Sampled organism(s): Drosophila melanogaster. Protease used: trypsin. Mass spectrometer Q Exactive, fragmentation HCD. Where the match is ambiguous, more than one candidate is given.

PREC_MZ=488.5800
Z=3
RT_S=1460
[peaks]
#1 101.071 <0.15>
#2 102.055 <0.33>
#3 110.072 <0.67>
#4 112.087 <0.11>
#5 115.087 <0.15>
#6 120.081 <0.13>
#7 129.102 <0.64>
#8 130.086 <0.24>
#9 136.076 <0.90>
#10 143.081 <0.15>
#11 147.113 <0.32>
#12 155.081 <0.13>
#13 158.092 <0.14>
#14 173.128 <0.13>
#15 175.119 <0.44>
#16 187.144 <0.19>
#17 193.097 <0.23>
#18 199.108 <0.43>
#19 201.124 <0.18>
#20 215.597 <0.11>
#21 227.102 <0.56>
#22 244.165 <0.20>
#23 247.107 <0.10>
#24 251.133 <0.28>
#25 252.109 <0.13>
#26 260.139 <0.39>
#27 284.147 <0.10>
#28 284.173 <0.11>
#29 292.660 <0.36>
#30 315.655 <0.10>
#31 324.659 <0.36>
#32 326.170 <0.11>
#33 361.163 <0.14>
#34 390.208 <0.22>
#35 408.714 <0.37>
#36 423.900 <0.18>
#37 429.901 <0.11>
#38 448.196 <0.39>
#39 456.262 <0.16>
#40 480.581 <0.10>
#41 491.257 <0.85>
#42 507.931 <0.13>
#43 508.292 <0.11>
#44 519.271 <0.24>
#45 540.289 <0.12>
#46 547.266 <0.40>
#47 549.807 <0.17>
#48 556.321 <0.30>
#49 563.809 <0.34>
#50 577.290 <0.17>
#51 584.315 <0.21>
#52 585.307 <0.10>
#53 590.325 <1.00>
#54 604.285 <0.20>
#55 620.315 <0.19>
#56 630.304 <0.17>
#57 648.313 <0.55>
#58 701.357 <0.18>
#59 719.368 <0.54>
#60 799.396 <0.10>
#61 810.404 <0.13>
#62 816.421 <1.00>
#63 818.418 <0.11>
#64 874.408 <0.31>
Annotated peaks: y1+ (175.119), y3+ (390.208), y4+ (491.257), y5+ (590.325), y6+ (719.368), y7+ (816.421), y7++ (408.714), b3+ (361.163), b4+ (448.196), b5+ (547.266), b6+ (648.313), b6++ (324.659), b8+ (874.408), y1-NH3+ (158.092), y6-H2O+ (701.357), y7-NH3+ (799.396), b4-H2O++ (215.597), b6-CH4SO+ (584.315), b6-H2O+ (630.304), b6-H2O++ (315.655), b8-CH4SO+ (810.404), a5+ (519.271), a6+ (620.315), internal VT-CO (173.128), internal TP (199.108), internal VT (201.124), internal PE (227.102), internal PEV (326.170), E immonium (102.055), R-NH3 immonium (112.087)
Peptide: RGM(+15.99)SVTPEVTTNR (near certain, 99%)
Elemental formula: C58H102N20O22S; Calculated mass: 1462.7198 Da; Precursor error: -1.1 ppm; Matched intensity: 56%; Backbone bonds with an ion: 9 of 12; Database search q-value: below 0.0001; From protein: Cornetto, isoform C (corn, Q8IQ73); Location: 245-257; Precursor neutral mass: 1462.718 Da; Order taken from the database: R1-M3, T11-N12